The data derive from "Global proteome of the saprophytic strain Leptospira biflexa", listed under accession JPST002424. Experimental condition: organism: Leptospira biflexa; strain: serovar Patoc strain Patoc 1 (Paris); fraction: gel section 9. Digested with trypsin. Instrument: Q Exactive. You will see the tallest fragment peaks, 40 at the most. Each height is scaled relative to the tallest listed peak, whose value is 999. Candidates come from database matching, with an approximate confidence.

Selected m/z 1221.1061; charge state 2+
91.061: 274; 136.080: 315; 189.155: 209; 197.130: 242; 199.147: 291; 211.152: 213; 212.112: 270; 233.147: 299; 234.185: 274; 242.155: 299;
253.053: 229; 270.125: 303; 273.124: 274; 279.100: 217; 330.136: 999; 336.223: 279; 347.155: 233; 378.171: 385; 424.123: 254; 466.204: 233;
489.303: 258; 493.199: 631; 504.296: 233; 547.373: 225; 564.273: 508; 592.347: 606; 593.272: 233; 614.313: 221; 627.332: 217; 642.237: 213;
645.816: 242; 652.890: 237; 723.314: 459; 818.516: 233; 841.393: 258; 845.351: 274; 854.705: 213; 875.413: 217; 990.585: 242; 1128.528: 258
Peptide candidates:
  VDDYVTFDSTYTSELLANFIK, 0.60
Explained peaks: b(3) = 330.136 | DYV internal = 378.171 | b(4) = 493.199 | y(4)-NH3 = 504.296 | y(5) = 592.347 | y(7) = 818.516